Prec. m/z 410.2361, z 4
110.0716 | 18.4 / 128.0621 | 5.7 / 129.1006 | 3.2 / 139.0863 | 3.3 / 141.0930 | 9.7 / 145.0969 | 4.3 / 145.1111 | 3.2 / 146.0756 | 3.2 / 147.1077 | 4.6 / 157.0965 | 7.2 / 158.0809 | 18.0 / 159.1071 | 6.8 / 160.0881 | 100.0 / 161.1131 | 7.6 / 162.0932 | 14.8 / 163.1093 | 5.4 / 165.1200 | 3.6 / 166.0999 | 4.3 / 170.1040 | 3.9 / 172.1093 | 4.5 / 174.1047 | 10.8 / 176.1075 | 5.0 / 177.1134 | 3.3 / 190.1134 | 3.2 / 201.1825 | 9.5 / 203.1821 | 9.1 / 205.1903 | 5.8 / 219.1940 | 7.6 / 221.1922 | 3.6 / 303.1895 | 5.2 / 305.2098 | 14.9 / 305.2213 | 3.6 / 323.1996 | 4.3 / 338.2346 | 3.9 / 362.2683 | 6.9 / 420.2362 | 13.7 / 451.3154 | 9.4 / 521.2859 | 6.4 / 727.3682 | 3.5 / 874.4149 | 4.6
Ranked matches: {"[+304.2054]-DTHSEVTLK[+304.2054]": "99%"}
Monoisotopic mass: 1636.9246 Da; Error: -5.6 ppm; Matched intensity: 19%; Cleavages seen: 4 of 8; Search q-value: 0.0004; From protein: Inhibitor of nuclear factor kappa-B kinase-interacting protein (Ikbip, Q9DBZ1); Location: 176-184; Neutral mass: 1636.915 Da; Order not fixed by the main ion series: H3-E5, V6-L8
Fragment matches:
- immonium H, 110.0716
- whole tag, 305.2098
- b1, 420.2362
- y1, 451.3154
- b2, 521.2859
- b4-H2O, 727.3682
- b5, 874.4149

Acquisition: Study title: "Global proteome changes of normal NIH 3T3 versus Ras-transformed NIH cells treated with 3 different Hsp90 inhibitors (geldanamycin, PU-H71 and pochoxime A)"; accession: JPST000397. Sample organism: Mus musculus. Proteolytic enzyme: trypsin. Recorded on TripleTOF 5600.